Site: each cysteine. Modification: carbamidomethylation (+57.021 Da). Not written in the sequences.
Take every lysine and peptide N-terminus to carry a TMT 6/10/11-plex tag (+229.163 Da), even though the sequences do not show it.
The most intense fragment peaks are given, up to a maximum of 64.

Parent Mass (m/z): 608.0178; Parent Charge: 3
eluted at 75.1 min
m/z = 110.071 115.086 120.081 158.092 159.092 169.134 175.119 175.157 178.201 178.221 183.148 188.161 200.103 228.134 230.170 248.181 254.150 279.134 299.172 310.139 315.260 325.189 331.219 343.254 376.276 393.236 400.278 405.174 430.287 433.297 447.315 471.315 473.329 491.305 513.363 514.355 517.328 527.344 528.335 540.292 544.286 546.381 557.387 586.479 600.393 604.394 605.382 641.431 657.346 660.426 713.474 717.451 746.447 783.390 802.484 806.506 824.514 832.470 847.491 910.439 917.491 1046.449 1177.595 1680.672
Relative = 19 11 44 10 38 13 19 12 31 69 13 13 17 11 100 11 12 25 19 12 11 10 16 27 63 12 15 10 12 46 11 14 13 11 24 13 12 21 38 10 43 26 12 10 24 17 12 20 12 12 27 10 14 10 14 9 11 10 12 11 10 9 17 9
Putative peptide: LGIFGDTEDVLGK, high
PTMs: only the fixed ones
Calculated monoisotopic mass: 1821.0290 Da
Bonds covered: 10 of 12
Protein match: Sarcoplasmic/endoplasmic reticulum calcium ATPase 3 (Atp2a3, Q64518)
Position in protein: 639-651
Neutral mass: 1821.032 Da
Order taken from the database: T7-D9
Assignments: 120.081 [imm F], 230.170 [intact tag], 315.260 [a1], 343.254 [b1], 376.276 [y1], 400.278 [b2], 433.297 [y2], 513.363 [b3], 546.381 [y3], 660.426 [b4], 717.451 [b5], 832.470 [b6], 1177.595 [b9]

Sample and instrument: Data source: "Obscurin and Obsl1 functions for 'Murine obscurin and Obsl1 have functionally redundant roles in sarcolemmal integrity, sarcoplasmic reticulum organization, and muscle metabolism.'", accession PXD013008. Sample organism: Mus musculus. Sample details: run type: fraction series; material: soleus muscle. The proteins were cleaved with trypsin. MS instrument: LTQ Orbitrap Elite | fragmentation: HCD.